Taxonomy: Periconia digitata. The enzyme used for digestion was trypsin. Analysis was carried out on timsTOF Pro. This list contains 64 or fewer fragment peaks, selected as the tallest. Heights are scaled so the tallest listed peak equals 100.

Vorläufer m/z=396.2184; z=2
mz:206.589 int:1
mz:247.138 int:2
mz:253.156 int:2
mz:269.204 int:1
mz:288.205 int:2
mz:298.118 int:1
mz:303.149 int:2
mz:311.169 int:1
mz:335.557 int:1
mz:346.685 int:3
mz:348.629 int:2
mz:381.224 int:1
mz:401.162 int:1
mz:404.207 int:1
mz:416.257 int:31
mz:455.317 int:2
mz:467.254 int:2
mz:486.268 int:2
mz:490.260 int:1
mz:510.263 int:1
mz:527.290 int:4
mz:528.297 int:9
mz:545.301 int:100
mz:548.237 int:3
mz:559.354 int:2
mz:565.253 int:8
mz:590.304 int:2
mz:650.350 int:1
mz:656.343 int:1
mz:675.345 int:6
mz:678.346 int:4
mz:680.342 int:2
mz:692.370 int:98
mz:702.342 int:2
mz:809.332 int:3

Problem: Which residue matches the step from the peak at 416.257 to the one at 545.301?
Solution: Between the peaks lies a gap of 129.044, matching glutamate (E), for which the residue mass is 129.043.

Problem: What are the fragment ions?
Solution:
y2 +LR: 288.205
y4 +GA: 416.257
y5 +E: 545.301
y6 +F: 692.370
y6++: 346.685
b2 +VF: 247.138
y5-H2O: 527.290
y6-NH3: 675.345

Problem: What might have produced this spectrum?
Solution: VFEGALR, 98%